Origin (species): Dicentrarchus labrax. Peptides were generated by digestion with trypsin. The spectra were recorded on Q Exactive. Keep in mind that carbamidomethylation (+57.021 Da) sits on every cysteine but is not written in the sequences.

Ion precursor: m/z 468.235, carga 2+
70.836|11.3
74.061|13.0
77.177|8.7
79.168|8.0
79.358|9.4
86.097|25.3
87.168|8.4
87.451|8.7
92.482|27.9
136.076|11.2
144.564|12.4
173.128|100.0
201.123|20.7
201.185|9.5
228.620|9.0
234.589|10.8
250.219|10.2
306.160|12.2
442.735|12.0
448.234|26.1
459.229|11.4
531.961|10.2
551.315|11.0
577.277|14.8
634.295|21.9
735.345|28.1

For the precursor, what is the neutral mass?
It comes to 934.455 Da, via (m/z − 1.00728) × 2.

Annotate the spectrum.
* 306.160 = y2 +MR
* 448.234 = y4 +AA
* 577.277 = y5 +E
* 634.295 = y6 +G
* 735.345 = y7 +T
* 201.123 = b2 +SL
* 173.128 = a2
* 459.229 = precursor-18^2
* 74.061 = imm(T)
* 86.097 = imm(L/I)

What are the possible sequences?
SLTGEAAMR
Confidence: confident, 99%

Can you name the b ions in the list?
b2.

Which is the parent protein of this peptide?
Copine-3 (A0A8C4H1V0), residues 503 to 511 (shared; other genes: 8).

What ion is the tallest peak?
It is a2 at m/z 173.128: the first 2 residues (SL), charge 1+, minus CO.